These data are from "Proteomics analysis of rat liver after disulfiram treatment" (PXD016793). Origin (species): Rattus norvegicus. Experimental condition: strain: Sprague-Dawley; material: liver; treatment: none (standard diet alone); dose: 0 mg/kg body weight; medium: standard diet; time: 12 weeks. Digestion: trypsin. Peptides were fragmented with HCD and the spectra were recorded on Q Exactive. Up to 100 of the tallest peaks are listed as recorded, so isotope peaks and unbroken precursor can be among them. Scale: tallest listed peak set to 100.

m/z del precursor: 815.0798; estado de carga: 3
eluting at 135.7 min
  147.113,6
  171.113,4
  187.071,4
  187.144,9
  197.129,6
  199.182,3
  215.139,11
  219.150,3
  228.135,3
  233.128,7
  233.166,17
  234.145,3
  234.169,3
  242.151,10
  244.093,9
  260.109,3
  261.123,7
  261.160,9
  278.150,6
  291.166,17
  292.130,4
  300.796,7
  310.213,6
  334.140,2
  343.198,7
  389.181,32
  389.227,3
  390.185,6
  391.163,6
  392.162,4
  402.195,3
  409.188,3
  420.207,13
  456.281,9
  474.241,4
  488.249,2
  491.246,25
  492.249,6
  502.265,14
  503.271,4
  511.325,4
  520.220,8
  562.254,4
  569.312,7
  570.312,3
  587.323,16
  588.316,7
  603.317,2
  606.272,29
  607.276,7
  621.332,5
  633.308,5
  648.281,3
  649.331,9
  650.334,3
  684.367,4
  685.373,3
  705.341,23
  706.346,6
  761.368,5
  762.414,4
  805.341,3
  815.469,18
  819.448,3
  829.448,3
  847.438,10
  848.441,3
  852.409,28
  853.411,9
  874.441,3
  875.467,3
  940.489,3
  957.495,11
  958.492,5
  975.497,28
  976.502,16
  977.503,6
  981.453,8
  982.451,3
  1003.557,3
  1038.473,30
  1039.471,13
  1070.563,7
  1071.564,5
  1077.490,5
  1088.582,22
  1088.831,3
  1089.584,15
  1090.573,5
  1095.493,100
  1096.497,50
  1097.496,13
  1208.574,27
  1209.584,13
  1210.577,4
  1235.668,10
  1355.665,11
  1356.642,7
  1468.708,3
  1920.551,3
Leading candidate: LTLQMPYQLFIGGEFVDAEGSK
Reliability: confident, 99%
Mods: none | Molecular formula: C112H171N25O34S | Intensity explained: 83% | Backbone bonds with an ion: 18 of 21 | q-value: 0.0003 | Protein: Cytosolic 10-formyltetrahydrofolate dehydrogenase (Aldh1l1, P28037) | Protein positions: 416-437 | Taxon: Rattus norvegicus | Precursor neutral mass: 2442.218 Da | Order taken from the database: L1-T2, L3-Q4, P6-Y7
Assigned peaks:
147.113  y_1
234.145  y_2
291.166  y_3
420.207  y_4
491.246  y_5
606.272  y_6
705.341  y_7
852.409  y_8
981.453  y_9
1038.473  y_10
1095.493  y_11
1208.574  y_12
215.139  b_2
456.281  b_4
587.323  b_5
847.438  b_7
975.497  b_8
1088.582  b_9
402.195  y_4-H2O
1077.490  y_11-H2O
197.129  b_2-H2O
310.213  b_3-H2O
569.312  b_5-H2O
1070.563  b_9-H2O
187.144  a_2
819.448  a_7
171.113  IG internal
187.071  GE internal
228.135  IGG internal
233.128  PY-CO internal
233.166  LF-CO internal
242.151  LQ internal
244.093  GGE internal
261.123  PY internal
261.160  LF internal
292.130  YQ internal
334.140  GEF internal
343.198  TLQ internal
389.181  PYQ internal
391.163  GGEF internal
392.162  MPY internal
474.241  TLQM internal
502.265  PYQL internal
520.220  QMPY internal
649.331  PYQLF internal
762.414  PYQLFI internal
234.169  LF-CO internal M+1
390.185  PYQ internal M+1
492.249  y_5 M+1
503.271  PYQL internal M+1
570.312  b_5-H2O M+1
607.276  y_6 M+1
650.334  PYQLF internal M+1
706.346  y_7 M+1
848.441  b_7 M+1
853.411  y_8 M+1
976.502  b_8 M+1
977.503  b_8 M+2
982.451  y_9 M+1
1039.471  y_10 M+1
1071.564  b_9-H2O M+1
1089.584  b_9 M+1
1096.497  y_11 M+1
1097.496  y_11 M+2
1209.584  y_12 M+1
1210.577  y_12 M+2